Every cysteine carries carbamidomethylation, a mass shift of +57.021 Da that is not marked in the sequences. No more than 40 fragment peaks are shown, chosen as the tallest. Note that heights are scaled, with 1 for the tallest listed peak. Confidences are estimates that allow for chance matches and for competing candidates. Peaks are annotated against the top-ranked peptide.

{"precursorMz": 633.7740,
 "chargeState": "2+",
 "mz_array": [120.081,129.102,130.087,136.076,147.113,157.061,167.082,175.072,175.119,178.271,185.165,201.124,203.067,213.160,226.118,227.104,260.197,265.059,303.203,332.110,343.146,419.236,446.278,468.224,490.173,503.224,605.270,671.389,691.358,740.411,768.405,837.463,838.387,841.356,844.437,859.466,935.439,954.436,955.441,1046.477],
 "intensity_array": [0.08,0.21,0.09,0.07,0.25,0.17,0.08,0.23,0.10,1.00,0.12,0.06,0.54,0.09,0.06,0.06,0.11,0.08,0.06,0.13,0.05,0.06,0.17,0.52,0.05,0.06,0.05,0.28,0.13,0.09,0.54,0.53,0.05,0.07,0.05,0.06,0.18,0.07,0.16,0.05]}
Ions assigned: {"y1": 147.113, "y2": 260.197, "y3": 446.278, "y5": 671.389, "y6": 838.387, "y7": 935.439, "y7 2+": 468.224, "b2": 203.067, "b3": 332.110, "y1-H2O": 129.102, "y1-NH3": 130.087, "y6-H3PO4": 740.411, "y7-H3PO4": 837.463, "y7-H3PO4 2+": 419.236, "y8-H2O": 1046.477, "a2": 175.072, "internal PQ": 226.118, "internal EP": 227.104, "internal PS(+79.97)": 265.059, "internal PS(+79.97)PQ": 490.173}
Interpretation: SDEPS(+79.97)PQWLK
Confidence: 99%
Mods: phosphorylation on S5
Molecular formula: C53H80N13O21P
Calculated monoisotopic mass: 1265.5329 Da
Precursor mass error: +0.4 ppm
Explained intensity: 55%
Bond coverage: 7 of 9
Order not fixed by the main ion series: S1-D2, P6-Q7

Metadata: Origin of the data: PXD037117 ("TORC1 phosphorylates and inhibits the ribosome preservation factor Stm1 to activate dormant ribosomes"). Species in the dataset: Saccharomyces cerevisiae and Homo sapiens. Conditions of this sample: extract: phosphopeptides (Fe(III)-IMAC enrichment). Run on Orbitrap Fusion Lumos.